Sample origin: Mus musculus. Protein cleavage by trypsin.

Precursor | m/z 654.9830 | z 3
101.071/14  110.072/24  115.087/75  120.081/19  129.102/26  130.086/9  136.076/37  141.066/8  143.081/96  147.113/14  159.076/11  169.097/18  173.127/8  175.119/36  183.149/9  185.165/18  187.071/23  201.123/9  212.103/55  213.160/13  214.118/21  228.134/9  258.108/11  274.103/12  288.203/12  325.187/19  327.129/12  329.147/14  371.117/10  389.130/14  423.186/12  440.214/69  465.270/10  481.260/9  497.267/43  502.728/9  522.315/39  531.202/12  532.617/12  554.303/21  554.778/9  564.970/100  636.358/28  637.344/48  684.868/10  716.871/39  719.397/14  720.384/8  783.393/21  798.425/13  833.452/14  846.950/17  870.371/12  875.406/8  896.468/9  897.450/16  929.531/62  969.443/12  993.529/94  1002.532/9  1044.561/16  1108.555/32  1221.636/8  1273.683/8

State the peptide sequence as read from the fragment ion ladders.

Given a precursor m/z of 654.9830 and a charge of 3+, the neutral mass equals 1961.927 Da.

y series, read from the C-terminus, starting from water plus a proton (19.018):
y1 175.119: +156.101 = R
y2 288.203: +113.084 = L/I
y4 522.315: +234.112 = a gap that fits A + Y, or F + S, or H + P (order open)
y5 636.358: +114.043 = N
y6 783.393: +147.035 = M(+15.99)
y7 896.468: +113.075 = L/I
y8 993.529: +97.061 = P
y9 1108.555: +115.026 = D
y10 1221.636: +113.081 = L/I
MH+ - last y ion: 741.30 = an unassigned stretch

Reading from the N-terminal end, the b series starts at a proton (1.007):
b2 143.081: +142.074 = maybe A + A
b3 214.118: +71.037 = A
b4 329.147: +115.029 = D
b6 531.202: +202.055 = a gap that fits D + S (order open)

Joining the ladders at b 531.202 and y 1221.636: 211.10 = a gap that fits N + P (order open)

Result: {142.074}AD{202.055}{211.10}LDPLM[Oxidation]N{234.112}LR, incomplete where a mass is shown. L is written for L/I.

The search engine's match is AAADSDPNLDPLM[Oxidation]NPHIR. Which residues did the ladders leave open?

AA accounts for the 142.074 gap (calc. 142.074).
SD accounts for the 202.055 gap (calc. 202.059).
PN accounts for the 211.10 gap (calc. 211.096).
PH accounts for the 234.112 gap (calc. 234.112).
Calculated mass 1961.927 Da; observed 1961.927 Da.

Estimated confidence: confident, 99%
Fragment matches: y1 at 175.119 | y2 at 288.203 | y4 at 522.315 | y5 at 636.358 | y6 at 783.393 | y7 at 896.468 | y8 at 993.529 | y8^2 at 497.267 | y9 at 1108.555 | y9^2 at 554.778 | y10 at 1221.636 | y12^2 at 716.871 | y15^2 at 875.406 | b2 at 143.081 | b3 at 214.118 | b4 at 329.147 | b6 at 531.202 | y6-CH4SO at 719.397 | y8-CH4SO at 929.531 | y8-CH4SO^2 at 465.270 | y9-CH4SO at 1044.561 | y12-CH4SO^2 at 684.868 | a2 at 115.087 | int AD-CO at 159.076 | int AD at 187.071 | int PN at 212.103 | int NL at 228.134 | int AAD at 258.108 | int ADS at 274.103 | int PNL at 325.187 | int DPN at 327.129 | int ADSD at 389.130 | int DPNL at 440.214 | immonium H at 110.072